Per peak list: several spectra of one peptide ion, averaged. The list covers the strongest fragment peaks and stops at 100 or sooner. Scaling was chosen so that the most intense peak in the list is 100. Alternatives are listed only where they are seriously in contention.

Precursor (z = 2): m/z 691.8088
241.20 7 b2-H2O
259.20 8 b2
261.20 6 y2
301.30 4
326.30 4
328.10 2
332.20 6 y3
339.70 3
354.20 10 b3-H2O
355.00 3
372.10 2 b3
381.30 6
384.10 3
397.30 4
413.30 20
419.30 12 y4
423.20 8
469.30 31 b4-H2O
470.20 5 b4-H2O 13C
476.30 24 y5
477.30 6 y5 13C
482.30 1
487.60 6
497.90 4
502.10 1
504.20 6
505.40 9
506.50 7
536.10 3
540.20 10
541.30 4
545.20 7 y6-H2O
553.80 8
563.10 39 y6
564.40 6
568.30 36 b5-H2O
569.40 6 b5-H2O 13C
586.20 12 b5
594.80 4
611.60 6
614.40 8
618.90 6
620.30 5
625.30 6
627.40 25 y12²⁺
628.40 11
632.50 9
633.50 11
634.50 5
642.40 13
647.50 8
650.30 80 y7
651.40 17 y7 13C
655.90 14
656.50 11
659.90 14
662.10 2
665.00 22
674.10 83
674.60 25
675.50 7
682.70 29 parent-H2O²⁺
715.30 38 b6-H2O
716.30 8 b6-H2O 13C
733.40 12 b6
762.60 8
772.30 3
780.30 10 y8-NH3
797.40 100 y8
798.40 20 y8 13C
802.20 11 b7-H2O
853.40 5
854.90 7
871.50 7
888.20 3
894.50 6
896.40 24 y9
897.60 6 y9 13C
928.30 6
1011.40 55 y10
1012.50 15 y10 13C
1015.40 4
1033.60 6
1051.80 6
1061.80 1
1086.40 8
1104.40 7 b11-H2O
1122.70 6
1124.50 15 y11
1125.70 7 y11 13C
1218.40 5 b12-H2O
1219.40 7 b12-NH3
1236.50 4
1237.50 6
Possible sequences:
- EEIDVM(ox)SSGSANK (prob. 99%)
Modified residues: oxidation on M6; Formula: C54H91N15O25S; Theoretical neutral mass: 1381.6031 Da; Share of listed intensity explained: 60%; Cleavages seen: 11 of 12; Protein: Eukaryotic translation initiation factor 2A (SPBC4B4.04, O74965); Location: 467-479; Taxon: Schizosaccharomyces pombe; Residues the ladder does not order: N12-K13

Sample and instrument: Organism of origin: Schizosaccharomyces pombe. Tandem mass spectra were obtained by CID. Expect fragment mass errors of up to 0.5 m/z.